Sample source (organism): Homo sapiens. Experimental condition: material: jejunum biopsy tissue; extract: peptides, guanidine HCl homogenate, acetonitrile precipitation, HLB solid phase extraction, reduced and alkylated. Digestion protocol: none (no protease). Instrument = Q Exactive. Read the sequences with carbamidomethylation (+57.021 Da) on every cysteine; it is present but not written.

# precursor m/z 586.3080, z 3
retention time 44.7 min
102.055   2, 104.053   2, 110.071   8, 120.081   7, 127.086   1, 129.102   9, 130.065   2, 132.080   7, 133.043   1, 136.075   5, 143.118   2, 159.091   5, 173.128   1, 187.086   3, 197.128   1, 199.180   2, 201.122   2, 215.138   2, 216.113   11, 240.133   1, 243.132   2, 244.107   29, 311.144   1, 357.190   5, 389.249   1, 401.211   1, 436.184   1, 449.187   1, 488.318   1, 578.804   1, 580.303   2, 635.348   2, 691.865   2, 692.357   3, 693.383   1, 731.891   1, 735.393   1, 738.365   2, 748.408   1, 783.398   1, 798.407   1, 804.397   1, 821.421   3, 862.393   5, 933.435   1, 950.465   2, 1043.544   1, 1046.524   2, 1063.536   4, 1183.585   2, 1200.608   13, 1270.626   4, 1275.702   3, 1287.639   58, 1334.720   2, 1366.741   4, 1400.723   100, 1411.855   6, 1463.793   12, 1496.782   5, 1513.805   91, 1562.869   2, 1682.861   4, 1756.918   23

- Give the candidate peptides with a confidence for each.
  1. GWILSHLETYRRPE - 99%

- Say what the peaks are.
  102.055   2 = Imm-E, 104.053   2 = ?, 110.071   8 = Imm-H, 120.081   7 = ?, 127.086   1 = ?, 129.102   9 = ?, 130.065   2 = ?, 132.080   7 = ?, 133.043   1 = ?, 136.075   5 = Imm-Y, 143.118   2 = ?, 159.091   5 = Imm-W, 173.128   1 = int(LS-CO), 187.086   3 = ?, 197.128   1 = ?, 199.180   2 = ?, 201.122   2 = int(LS), 215.138   2 = int(LE-CO), 216.113   11 = a2, 240.133   1 = ?, 243.132   2 = int(LE), 244.107   29 = b2, 311.144   1 = ?, 357.190   5 = b3, 389.249   1 = ?, 401.211   1 = y3, 436.184   1 = ?, 449.187   1 = ?, 488.318   1 = ?, 578.804   1 = ?, 580.303   2 = precursor-H2O+++, 635.348   2 = ?, 691.865   2 = y11-H2O++, 692.357   3 = y11-NH3++, 693.383   1 = ?, 731.891   1 = ?, 735.393   1 = ?, 738.365   2 = ?, 748.408   1 = ?, 783.398   1 = ?, 798.407   1 = ?, 804.397   1 = y6-NH3, 821.421   3 = y6, 862.393   5 = ?, 933.435   1 = y7-NH3, 950.465   2 = y7, 1043.544   1 = ?, 1046.524   2 = y8-NH3, 1063.536   4 = ?, 1183.585   2 = y9-NH3, 1200.608   13 = b10, 1270.626   4 = ?, 1275.702   3 = ?, 1287.639   58 = y10, 1334.720   2 = ?, 1366.741   4 = ?, 1400.723   100 = y11, 1411.855   6 = ?, 1463.793   12 = ?, 1496.782   5 = y12-NH3, 1513.805   91 = y12, 1562.869   2 = ?, 1682.861   4 = y13-NH3, 1756.918   23 = ?